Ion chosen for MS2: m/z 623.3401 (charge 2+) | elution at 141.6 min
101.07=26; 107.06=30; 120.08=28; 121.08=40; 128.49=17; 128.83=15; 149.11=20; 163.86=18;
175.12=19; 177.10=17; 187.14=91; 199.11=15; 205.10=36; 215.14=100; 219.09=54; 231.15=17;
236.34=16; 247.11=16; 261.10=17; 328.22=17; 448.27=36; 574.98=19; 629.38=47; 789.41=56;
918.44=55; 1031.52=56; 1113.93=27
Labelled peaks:
m/z 175.12: y1
m/z 629.38: y5
m/z 789.41: y6
m/z 918.44: y7
m/z 1031.52: y8
m/z 215.14: b2
m/z 328.22: b3
m/z 187.14: a2
m/z 120.08: F immonium
Assignment: TLIEC(+57.02)PIFPR [99%]
Modified residues: carbamidomethylation on C5
Calculated mass: 1244.6587 Da
Cleavages seen: 5 of 9
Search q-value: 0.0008
Protein: Uncharacterized protein (LOC112282903, A0A2K1L9A1)
Species: Physcomitrium patens
Precursor neutral mass: 1244.666 Da
Residues the ladder does not order: T1-L2, P6-P9

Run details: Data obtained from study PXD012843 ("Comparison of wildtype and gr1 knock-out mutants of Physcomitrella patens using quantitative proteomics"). The sample analysed here came from Physcomitrium patens. 15N metabolic labelling of protonema, mill homogenisation, SDS extraction, FASP tryptic digestion; nanoLC C18 50 cm gradient on Q Exactive Plus, positive mode, top-12 HCD data-dependent acquisition. The sample: material: protonema; treatment: low light; mixed genotypes: wild type background (plastid roGFP2 sensor line) and gr1 knockout. Digestion: trypsin. Ions fragmented via HCD.